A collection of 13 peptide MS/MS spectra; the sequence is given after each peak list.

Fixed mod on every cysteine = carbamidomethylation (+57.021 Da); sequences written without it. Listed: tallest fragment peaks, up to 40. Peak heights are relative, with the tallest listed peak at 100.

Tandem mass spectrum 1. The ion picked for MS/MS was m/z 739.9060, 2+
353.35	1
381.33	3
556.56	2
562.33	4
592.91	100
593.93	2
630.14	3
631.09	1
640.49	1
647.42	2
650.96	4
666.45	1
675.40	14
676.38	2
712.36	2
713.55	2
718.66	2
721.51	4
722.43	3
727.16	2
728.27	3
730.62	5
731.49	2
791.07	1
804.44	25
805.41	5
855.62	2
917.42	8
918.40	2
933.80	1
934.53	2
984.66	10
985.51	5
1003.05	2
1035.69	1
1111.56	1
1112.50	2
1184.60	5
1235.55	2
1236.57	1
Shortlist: {"FFPGLLPSTFQPK": "90%"}
Calculated mass: 1477.7969 Da | Explained intensity: 68% | Backbone bonds with an ion: 3 of 12
Peak labels:
  562.33 b5
  592.91 y11 2+
  675.40 b6
  676.38 b6 iso1
  804.44 y7
  805.41 y7 iso1
  917.42 y8
  918.40 y8 iso1
  1184.60 y11

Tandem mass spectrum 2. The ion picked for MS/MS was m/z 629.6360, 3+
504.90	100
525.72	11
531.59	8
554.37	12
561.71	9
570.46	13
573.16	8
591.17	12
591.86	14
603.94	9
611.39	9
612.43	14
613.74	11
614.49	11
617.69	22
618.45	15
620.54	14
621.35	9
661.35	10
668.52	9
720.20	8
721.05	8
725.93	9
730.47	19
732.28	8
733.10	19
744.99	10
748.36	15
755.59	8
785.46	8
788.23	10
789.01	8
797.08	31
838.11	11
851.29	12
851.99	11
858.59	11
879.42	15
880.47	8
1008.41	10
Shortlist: {"QPGQLQIENMSGDDLNK": "90%"}
Calculated mass: 1885.8840 Da | Explained intensity: 32% | Backbone bonds with an ion: 3 of 16
Peak labels:
  504.90 b9 2+
  570.46 b10 2+
  613.74 b11 2+
  661.35 y6
  748.36 y7
  879.42 y8
  880.47 y8 iso1
  1008.41 b9

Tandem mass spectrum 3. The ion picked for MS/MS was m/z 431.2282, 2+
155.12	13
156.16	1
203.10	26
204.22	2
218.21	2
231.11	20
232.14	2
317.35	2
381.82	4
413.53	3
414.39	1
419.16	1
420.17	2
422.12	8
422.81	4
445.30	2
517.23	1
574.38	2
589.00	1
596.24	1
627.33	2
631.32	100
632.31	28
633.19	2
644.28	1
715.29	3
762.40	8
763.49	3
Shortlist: {"VMGEQVAK": "99%"}
Calculated mass: 860.4426 Da | Explained intensity: 84% | Backbone bonds with an ion: 5 of 7
Peak labels:
  203.10 a2
  218.21 y2
  231.11 b2
  317.35 y3
  381.82 y7 2+
  422.12 prec-H2O 2+
  631.32 y6
  632.31 y6 iso1
  644.28 b6
  715.29 b7
  762.40 y7
  763.49 y7 iso1

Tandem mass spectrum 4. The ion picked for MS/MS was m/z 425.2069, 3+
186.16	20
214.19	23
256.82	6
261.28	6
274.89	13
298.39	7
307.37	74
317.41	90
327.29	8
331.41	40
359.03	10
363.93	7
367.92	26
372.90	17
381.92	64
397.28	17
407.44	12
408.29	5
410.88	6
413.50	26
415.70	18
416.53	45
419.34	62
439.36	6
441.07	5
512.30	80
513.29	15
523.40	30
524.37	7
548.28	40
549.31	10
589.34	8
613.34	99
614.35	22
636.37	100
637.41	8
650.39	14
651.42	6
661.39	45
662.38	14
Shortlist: {"FREDITDSYK": "90%"}
Calculated mass: 1272.5986 Da | Explained intensity: 57% | Backbone bonds with an ion: 4 of 9
Peak labels:
  256.82 y4 2+
  274.89 b4 2+
  298.39 y5-H2O 2+
  307.37 y5 2+
  331.41 b5 2+
  363.93 y6 2+
  372.90 b6-H2O 2+
  381.92 b6 2+
  397.28 y3
  419.34 prec-H2O 3+
  439.36 b7 2+
  512.30 y4
  513.29 y4 iso1
  548.28 b4
  549.31 b4 iso1
  613.34 y5
  614.35 y5 iso1
  661.39 b5
  662.38 b5 iso1

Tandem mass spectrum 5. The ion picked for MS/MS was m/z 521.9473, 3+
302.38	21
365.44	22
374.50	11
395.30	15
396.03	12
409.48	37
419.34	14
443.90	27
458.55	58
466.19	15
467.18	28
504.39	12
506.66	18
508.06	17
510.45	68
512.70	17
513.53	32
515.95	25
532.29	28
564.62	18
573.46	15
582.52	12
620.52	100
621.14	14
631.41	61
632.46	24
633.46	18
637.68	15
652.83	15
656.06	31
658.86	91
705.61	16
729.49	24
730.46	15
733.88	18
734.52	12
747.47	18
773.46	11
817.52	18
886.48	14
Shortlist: {"LRDFVWNTLQSGK": "99%"}
Calculated mass: 1562.8205 Da | Explained intensity: 31% | Backbone bonds with an ion: 4 of 12
Peak labels:
  374.50 y7 2+
  409.48 b6 2+
  419.34 y4
  504.39 a4
  515.95 prec-H2O 3+
  532.29 b4 or y5
  573.46 b9 2+
  631.41 b5
  632.46 b5 iso1
  637.68 b10 2+
  729.49 y7-H2O
  730.46 y7-H2O iso1
  747.47 y7
  817.52 b6

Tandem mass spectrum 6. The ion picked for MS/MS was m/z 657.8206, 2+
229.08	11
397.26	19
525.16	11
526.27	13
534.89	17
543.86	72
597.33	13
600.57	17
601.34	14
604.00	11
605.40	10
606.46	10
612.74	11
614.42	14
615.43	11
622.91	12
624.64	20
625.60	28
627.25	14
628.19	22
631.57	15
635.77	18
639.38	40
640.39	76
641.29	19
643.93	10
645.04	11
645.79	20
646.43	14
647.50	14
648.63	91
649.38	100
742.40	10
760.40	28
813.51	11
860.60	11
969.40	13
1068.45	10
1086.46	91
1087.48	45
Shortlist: {"NNPTQYTVSYK": "99%"}
Calculated mass: 1313.6252 Da | Explained intensity: 39% | Backbone bonds with an ion: 4 of 10
Peak labels:
  229.08 b2
  397.26 y3
  543.86 y9 2+
  597.33 y5
  648.63 prec-H2O 2+
  742.40 y6-H2O
  760.40 y6
  1068.45 y9-H2O
  1086.46 y9
  1087.48 y9 iso1

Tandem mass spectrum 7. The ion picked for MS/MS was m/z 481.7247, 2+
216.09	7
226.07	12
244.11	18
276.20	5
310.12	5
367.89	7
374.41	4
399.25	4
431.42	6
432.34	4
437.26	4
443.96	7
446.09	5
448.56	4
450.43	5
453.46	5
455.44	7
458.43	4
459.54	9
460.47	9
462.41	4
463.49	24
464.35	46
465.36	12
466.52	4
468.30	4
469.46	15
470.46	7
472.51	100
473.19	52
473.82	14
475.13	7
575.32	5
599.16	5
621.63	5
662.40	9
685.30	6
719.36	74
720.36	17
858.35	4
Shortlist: {"NEGSDLAEK": "99%"}
Calculated mass: 961.4353 Da | Explained intensity: 46% | Backbone bonds with an ion: 4 of 8
Peak labels:
  216.09 a2
  226.07 b2-H2O
  244.11 b2
  276.20 y2
  472.51 prec-H2O 2+
  575.32 y5
  599.16 b6-NH3
  662.40 y6
  719.36 y7
  720.36 y7 iso1

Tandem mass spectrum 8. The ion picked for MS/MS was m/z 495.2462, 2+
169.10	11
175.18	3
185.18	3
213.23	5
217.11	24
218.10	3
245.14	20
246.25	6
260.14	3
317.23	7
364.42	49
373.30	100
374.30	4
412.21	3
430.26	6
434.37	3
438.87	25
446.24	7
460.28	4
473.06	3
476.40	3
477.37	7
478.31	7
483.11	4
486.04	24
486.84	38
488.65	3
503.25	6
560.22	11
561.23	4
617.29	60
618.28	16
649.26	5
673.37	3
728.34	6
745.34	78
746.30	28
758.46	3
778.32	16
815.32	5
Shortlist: {"IMQGGGEAAR": "99%"}
Calculated mass: 988.4760 Da | Explained intensity: 79% | Backbone bonds with an ion: 8 of 9
Peak labels:
  175.18 y1
  217.11 a2
  245.14 b2
  317.23 y3
  364.42 y8-H2O 2+
  373.30 y8 2+ or b3
  412.21 b4-H2O
  430.26 b4
  438.87 y9 2+
  446.24 y4
  486.04 prec-H2O 2+
  503.25 y5
  560.22 y6
  561.23 y6 iso1
  617.29 y7
  618.28 y7 iso1
  673.37 b7
  728.34 y8-NH3
  745.34 y8
  746.30 y8 iso1
  815.32 b9

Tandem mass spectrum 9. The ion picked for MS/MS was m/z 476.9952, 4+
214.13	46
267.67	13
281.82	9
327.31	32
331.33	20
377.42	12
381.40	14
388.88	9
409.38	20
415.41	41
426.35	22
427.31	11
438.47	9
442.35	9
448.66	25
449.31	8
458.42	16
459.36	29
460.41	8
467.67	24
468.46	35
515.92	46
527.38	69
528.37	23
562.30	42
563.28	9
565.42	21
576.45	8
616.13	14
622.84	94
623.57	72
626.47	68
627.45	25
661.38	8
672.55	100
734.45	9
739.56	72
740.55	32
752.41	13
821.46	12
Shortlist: {"KGNDFVDVDLKTPEAEK": "99%"}
Calculated mass: 1903.9527 Da | Explained intensity: 34% | Backbone bonds with an ion: 5 of 16
Peak labels:
  281.82 b5 2+
  331.33 b6 2+
  377.42 y10 3+
  388.88 b7 2+
  438.47 b8 2+
  458.42 y8 2+
  515.92 y9 2+
  562.30 b5
  563.28 b5 iso1
  565.42 y10 2+
  622.84 y11 2+
  661.38 b6
  672.55 y12 2+

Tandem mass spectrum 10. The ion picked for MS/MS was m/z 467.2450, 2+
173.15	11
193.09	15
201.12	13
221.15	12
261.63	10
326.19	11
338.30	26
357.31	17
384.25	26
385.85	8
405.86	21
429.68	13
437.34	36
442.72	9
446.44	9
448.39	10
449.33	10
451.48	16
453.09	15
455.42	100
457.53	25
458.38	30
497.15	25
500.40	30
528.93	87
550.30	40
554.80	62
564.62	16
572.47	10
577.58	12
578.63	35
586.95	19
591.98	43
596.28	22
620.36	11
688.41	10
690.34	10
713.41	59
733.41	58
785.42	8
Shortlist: {"GYYLVYR": "98%"}
Calculated mass: 932.4756 Da | Explained intensity: 31% | Backbone bonds with an ion: 4 of 6
Peak labels:
  193.09 a2
  221.15 b2
  338.30 y2
  357.31 y5 2+
  384.25 b3
  437.34 y3
  458.38 prec-H2O 2+
  497.15 b4
  550.30 y4
  596.28 b5
  713.41 y5

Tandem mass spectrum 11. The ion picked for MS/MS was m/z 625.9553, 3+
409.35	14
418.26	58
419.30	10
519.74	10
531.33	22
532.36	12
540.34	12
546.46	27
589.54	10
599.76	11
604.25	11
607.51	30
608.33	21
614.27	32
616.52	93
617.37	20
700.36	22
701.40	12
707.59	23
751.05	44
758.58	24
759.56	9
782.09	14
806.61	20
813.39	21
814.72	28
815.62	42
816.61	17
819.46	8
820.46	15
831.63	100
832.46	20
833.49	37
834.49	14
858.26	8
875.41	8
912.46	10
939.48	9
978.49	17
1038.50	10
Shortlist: {"CSQSSISDVVICMPHR": "99%"}
Calculated mass: 1874.8437 Da | Explained intensity: 20% | Backbone bonds with an ion: 8 of 15
Peak labels:
  409.35 y3
  540.34 y4
  607.51 y10 2+
  700.36 y5
  701.40 y5 iso1
  707.59 y12 2+
  751.05 y13 2+
  813.39 y6
  912.46 y7

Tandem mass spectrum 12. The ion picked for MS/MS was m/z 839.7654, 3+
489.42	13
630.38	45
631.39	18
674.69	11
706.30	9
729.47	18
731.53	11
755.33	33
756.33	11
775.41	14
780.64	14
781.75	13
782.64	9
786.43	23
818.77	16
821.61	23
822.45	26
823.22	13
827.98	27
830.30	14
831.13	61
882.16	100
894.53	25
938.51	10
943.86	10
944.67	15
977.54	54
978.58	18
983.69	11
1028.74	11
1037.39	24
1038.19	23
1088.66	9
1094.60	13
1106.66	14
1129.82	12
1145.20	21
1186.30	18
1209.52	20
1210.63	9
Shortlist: {"ANEEPTLPFGLEIEPSYEQIIK": "90%"}
Calculated mass: 2516.2686 Da | Explained intensity: 48% | Backbone bonds with an ion: 8 of 21
Peak labels:
  489.42 y8 2+
  630.38 y5
  631.39 y5 iso1
  706.30 b13 2+
  731.53 y12 2+
  755.33 b7
  756.33 b7 iso1
  775.41 y6-H2O
  882.16 y15 2+
  938.51 y16 2+
  944.67 b17 2+
  977.54 y8
  978.58 y8 iso1
  1088.66 y9-H2O
  1106.66 y9
  1129.82 b20 2+
  1186.30 b21 2+

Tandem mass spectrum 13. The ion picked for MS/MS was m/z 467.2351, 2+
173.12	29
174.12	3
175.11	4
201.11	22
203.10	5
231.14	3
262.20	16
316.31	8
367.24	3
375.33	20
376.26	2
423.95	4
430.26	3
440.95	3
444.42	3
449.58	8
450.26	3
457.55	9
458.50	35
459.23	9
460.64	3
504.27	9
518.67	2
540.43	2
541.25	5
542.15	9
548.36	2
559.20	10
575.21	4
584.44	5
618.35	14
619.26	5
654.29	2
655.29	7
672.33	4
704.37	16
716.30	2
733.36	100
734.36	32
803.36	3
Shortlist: {"SLDNEISR": "99%"}
Calculated mass: 932.4563 Da | Explained intensity: 79% | Backbone bonds with an ion: 6 of 7
Peak labels:
  173.12 a2
  175.11 y1
  201.11 b2
  262.20 y2
  316.31 b3
  367.24 y6 2+
  375.33 y3
  376.26 y3 iso1
  430.26 b4
  458.50 prec-H2O 2+
  504.27 y4
  541.25 b5-H2O
  542.15 b5-NH3
  559.20 b5
  618.35 y5
  619.26 y5 iso1
  654.29 b6-H2O
  655.29 b6-NH3
  672.33 b6
  716.30 y6-NH3
  733.36 y6
  734.36 y6 iso1

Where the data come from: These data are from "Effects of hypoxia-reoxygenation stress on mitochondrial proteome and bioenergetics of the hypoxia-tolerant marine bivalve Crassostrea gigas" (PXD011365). Sample organism: Magallana gigas. The proteins had been digested by trypsin. Fragments were measured at unit resolution, so match them within 0.5 m/z.